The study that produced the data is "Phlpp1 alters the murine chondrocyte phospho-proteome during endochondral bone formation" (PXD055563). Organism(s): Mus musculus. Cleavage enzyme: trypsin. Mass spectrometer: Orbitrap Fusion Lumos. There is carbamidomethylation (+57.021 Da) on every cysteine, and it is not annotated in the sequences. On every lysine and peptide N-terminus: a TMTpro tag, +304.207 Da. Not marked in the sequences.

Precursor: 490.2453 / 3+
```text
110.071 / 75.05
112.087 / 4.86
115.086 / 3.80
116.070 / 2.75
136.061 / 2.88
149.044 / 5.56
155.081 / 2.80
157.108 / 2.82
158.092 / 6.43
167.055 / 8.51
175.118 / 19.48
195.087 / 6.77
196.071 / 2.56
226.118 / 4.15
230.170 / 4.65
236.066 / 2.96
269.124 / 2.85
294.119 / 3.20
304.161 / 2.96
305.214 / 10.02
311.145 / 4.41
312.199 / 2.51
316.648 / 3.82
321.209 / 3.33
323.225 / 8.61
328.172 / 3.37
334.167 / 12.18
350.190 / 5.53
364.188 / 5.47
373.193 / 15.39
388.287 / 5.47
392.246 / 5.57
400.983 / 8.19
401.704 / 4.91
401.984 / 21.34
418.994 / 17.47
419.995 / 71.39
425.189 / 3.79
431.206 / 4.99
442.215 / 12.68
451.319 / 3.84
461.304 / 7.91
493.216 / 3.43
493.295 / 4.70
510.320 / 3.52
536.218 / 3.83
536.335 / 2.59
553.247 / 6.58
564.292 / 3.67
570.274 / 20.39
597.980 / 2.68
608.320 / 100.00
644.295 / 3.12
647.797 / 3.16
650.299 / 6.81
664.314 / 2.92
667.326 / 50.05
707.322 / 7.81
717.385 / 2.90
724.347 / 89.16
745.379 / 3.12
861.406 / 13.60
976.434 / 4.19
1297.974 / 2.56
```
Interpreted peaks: y1 +R at 175.118 | y2 +H(ox) at 328.172 | y3 +N at 442.215 | y4 +Q at 570.274 | y5 +P at 667.326 | y5^2 at 334.167 | y6 +G at 724.347 | y7 +H at 861.406 | y7^2 at 431.206 | y8 +D at 976.434 | b1 +S at 392.246 | b2 +T at 493.295 | b3 +D at 608.320 | b4 +H at 745.379 | b4^2 at 373.193 | b5^2 +G at 401.704 | y1-H2O at 157.108 | y1-NH3 at 158.092 | y2-NH3 at 311.145 | y3-NH3 at 425.189 | y4-NH3 at 553.247 | y5-NH3 at 650.299 | y6-NH3 at 707.322 | b4-H2O^2 at 364.188 | a4 at 717.385 | internal GP at 155.081 | internal HG at 195.087 | internal PQ at 226.118 | internal PQNH(ox) at 493.216 | immonium H at 110.071 | immonium R-NH3 at 112.087 | tag ion at 305.214
Leading candidate: STDHGPQNH(ox)R [strong, 90%]
Modifications: oxidation on H9
Matched intensity: 69%
Bond coverage: 9 of 9
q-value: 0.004
Source protein: Mitochondrial 10-formyltetrahydrofolate dehydrogenase (Aldh1l2, Q8K009)
Location: 764-773
Species: Mus musculus
Observed mass: 1467.714 Da